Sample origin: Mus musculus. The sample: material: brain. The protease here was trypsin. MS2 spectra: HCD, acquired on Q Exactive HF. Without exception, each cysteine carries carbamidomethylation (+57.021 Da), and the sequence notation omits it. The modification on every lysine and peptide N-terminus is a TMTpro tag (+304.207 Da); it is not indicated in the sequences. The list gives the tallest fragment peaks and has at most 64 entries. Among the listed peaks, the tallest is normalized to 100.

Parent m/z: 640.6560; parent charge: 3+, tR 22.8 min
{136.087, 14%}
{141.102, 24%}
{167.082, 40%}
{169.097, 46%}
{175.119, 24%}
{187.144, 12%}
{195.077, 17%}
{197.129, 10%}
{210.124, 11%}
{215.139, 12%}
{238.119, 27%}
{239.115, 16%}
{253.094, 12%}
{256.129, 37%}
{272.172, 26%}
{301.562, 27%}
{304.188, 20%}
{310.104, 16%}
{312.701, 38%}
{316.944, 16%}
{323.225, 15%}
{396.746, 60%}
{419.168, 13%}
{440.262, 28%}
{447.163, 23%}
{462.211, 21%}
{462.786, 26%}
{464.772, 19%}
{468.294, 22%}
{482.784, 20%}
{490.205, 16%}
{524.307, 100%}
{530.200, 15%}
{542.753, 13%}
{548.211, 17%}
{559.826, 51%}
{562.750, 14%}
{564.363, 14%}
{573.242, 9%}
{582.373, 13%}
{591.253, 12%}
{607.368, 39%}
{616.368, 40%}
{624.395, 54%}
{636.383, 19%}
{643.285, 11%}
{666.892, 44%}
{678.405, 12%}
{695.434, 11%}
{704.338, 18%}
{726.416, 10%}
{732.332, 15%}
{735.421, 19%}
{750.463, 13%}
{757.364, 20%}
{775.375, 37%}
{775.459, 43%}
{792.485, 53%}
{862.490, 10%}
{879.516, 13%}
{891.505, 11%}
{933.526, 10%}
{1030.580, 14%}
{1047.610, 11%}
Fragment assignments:
| m/z | ion |
|---|---|
| 175.119 | y1 |
| 636.383 | b3 |
| 792.485 | b4 |
| 396.746 | b4^2 |
| 879.516 | b5 |
| 440.262 | b5^2 |
| 775.459 | b4-NH3 |
| 862.490 | b5-NH3 |
| 933.526 | b6-NH3 |
Candidate peptides:
1) LSMRSAAS[Phospho]QPQGFR | 90%
Mods: phosphorylation on S8
Elemental formula: C72[13C]7H132N23[15N]2O26PS
Calculated mass: 1918.9409 Da
Intensity explained: 17%
Bonds covered: 4 of 13
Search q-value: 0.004
Source protein: Glypican 5 (Gpc5, H3BJQ8)
Position in protein: 2-15
Observed mass: 1918.946 Da
Order taken from the database: L1-M3, A6-F13